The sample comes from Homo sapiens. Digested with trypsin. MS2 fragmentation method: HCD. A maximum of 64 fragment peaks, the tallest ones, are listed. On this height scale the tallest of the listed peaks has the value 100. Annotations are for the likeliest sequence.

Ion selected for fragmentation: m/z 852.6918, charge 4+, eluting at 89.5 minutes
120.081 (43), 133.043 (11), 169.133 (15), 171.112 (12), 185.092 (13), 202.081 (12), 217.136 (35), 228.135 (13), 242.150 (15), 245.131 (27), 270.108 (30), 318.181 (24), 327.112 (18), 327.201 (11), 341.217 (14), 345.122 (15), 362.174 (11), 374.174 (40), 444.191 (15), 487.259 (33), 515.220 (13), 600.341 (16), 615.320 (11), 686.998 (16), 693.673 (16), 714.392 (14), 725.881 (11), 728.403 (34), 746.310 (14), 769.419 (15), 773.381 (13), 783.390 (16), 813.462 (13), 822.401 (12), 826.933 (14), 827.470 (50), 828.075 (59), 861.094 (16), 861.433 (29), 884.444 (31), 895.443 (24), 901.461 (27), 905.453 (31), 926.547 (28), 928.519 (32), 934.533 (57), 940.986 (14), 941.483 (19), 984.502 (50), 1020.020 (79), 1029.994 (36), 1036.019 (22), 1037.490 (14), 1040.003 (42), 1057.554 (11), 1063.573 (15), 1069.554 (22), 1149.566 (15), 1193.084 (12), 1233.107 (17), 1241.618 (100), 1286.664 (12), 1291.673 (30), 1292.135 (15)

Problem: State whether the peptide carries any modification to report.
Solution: Yes. Mods: carbamidomethylation on C11.

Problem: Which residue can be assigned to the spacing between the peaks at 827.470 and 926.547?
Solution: For a gap of 99.077, the match is valine (V), with residue mass 99.068.

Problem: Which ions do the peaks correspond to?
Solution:
  769.419 y13++
  826.933 y14++ +D
  884.444 y15++ +D
  940.986 y16++ +L
  984.502 y17++ +S
  1020.020 y18++ +A
  1069.554 y19++ +V
  1149.566 y20++ +C[Carbamidomethyl]
  1193.084 y21++ +S
  1241.618 y22++ +P
  828.075 y22+++
  861.094 y23+++ +V
  245.131 b2 +IM
  374.174 b3 +E
  487.259 b4 +L
  600.341 b5 +L
  728.403 b6 +Q
  827.470 b7 +V
  926.547 b8 +V
  1233.107 y22-NH3++
  217.136 a2
  171.112 internal VA
  185.092 internal PS
  228.135 internal QV
  242.150 internal LQ
  327.112 internal PSC[Carbamidomethyl]-H2O
  327.201 internal QVV
  341.217 internal LQV
  345.122 internal PSC[Carbamidomethyl]
  444.191 internal VPSC[Carbamidomethyl]
  133.043 imm C(cam)
  861.433 y23+++ M+1
  941.483 y16++ M+1

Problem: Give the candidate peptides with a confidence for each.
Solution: IMELLQVVPSC[Carbamidomethyl]VASLDDVAETDRKEYVTVK
Reliability: 99%

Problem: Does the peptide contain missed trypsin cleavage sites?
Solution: Cleavage did not occur after R23 and K24; the total is 2.